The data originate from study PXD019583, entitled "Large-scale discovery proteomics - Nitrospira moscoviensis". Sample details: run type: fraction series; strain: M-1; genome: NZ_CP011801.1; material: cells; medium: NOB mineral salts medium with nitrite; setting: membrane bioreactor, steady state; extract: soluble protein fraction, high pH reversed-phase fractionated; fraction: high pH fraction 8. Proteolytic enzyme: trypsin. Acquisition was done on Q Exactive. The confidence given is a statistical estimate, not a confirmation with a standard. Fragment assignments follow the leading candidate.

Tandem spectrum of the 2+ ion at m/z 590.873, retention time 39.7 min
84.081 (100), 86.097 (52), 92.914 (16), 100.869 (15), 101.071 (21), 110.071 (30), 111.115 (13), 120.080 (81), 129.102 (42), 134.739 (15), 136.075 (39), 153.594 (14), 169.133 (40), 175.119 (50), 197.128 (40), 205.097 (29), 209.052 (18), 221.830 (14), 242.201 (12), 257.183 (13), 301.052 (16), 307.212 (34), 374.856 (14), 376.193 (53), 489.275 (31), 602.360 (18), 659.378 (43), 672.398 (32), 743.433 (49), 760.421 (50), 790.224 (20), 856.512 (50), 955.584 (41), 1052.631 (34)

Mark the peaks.
| m/z | ion |
|---|---|
| 84.081 | K-NH3 immonium |
| 86.097 | L/I immonium |
| 175.119 | y1+ |
| 307.212 | b3-H2O+ |
| 672.398 | y6+ |
| 743.433 | y7+ |
| 856.512 | y8+ |
| 955.584 | y9+ |
| 1052.631 | y10+ |

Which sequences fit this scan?
KPVIAAELIAR
Est. probability: 0.99
Alternative assignments: n/a
Likely interfering peptide: FGSQTGLLGSGR (2+, m/z 590.31): b2+ 205.097, y4+ 376.193, y5+ 489.275, y6+ 602.360, y7+ 659.378, y8+ 760.421